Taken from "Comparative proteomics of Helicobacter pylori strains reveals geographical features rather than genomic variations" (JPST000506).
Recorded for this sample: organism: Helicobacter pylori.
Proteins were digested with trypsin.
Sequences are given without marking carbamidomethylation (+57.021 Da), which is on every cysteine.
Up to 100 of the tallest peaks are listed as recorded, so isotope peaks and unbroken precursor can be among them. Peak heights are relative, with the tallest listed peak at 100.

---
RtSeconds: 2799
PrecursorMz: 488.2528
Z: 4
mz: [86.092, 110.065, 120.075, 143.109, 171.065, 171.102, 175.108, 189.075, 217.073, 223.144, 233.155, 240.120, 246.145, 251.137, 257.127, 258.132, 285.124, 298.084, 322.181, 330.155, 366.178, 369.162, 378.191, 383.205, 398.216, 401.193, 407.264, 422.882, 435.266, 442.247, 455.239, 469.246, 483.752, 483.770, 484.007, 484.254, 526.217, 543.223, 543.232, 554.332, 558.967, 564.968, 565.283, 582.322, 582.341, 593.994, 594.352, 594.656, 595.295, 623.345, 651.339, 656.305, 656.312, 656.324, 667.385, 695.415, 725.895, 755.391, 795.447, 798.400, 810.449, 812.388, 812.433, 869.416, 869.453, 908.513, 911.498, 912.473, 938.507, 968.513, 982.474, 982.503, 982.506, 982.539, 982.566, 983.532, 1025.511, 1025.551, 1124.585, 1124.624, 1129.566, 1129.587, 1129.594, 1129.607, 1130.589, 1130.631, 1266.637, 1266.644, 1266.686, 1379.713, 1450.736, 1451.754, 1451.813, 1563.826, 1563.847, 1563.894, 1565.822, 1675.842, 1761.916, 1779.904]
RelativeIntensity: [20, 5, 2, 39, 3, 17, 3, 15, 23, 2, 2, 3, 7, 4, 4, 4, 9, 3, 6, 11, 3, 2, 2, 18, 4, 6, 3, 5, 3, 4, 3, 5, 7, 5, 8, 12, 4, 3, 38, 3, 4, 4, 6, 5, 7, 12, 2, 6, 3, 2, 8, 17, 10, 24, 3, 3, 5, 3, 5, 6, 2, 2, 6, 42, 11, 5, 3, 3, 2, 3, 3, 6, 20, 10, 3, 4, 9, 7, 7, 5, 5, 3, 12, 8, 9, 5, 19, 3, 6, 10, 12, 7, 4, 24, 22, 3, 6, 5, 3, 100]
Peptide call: GLSELALHFLGGVLCHAR
Probability: 0.99
Mods: only the fixed ones; Monoisotopic mass: 1949.0305 Da; Error: -24.8 ppm; Bond coverage: 14 of 17; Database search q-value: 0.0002; Neutral mass: 1948.982 Da
Marked peaks: 383.205: y3+, 543.232: y4+, 656.324: y5+, 755.391: y6+, 812.433: y7+, 869.453: y8+, 982.539: y9+, 1129.594: y10+, 1266.644: y11+, 422.882: y11+++, 1379.713: y12+, 1450.736: y13+, 725.895: y13++, 484.254: y13+++, 1563.847: y14+, 564.968: y15+++, 1779.904: y16+, 968.513: b9+, 526.217: y4-NH3+, 1675.842: y15-NH3+, 1761.916: y16-H2O+, 938.507: y17-NH3++, 483.770: prec-H2O++++, 484.007: prec-NH3++++, 398.216: internal LHF, 435.266: internal LALH, 455.239: internal HFLG, 1130.589: y10+ isotope